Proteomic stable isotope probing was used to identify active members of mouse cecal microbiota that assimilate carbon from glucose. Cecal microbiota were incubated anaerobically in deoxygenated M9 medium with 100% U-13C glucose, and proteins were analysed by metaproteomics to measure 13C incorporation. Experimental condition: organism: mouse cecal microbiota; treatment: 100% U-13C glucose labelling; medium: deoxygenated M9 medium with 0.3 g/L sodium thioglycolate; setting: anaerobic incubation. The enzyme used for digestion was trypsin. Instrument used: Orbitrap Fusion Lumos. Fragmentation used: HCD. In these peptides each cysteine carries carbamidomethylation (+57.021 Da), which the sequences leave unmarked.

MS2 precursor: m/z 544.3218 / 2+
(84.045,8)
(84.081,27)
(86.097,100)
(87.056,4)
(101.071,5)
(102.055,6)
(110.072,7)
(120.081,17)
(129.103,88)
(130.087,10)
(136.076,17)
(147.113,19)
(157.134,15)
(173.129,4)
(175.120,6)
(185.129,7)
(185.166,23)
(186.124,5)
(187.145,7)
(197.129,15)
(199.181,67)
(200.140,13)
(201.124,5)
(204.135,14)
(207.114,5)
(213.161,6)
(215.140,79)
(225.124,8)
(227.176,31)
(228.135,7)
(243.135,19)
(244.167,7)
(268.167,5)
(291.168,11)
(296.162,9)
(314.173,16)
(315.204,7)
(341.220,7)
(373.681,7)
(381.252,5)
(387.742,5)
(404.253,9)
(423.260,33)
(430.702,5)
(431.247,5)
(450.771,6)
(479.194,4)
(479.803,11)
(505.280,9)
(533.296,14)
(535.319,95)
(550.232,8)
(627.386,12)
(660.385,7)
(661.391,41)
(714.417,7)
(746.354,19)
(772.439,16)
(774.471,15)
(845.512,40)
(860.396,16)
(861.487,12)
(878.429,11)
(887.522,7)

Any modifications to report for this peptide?
None.

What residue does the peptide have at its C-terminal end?
Lysine (K)

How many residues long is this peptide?
10 residues.

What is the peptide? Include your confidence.
EIAIKELSGK [confident]

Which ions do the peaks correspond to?
imm(E-H2O) at 84.05; imm(K-NH3) at 84.08; imm(L/I) at 86.10; a1 at 102.06; y1-H2O at 129.10; y1-NH3 at 130.09; y1 at 147.11; int IA-CO at 157.13; int LS-CO at 173.13; int IA at 185.13; y2-H2O at 186.12; int LS at 201.12; y2 at 204.14; a2 at 215.14; b2-H2O at 225.12; b2 at 243.14; y3 at 291.17; b3-H2O at 296.16; b3 at 314.17; y7++ at 387.74; y4 at 404.25; y8++ at 423.26; y9++ at 479.80; y5 at 533.30; precursor-H2O++ at 535.32; y6 at 661.39; y7 at 774.47; y8 at 845.51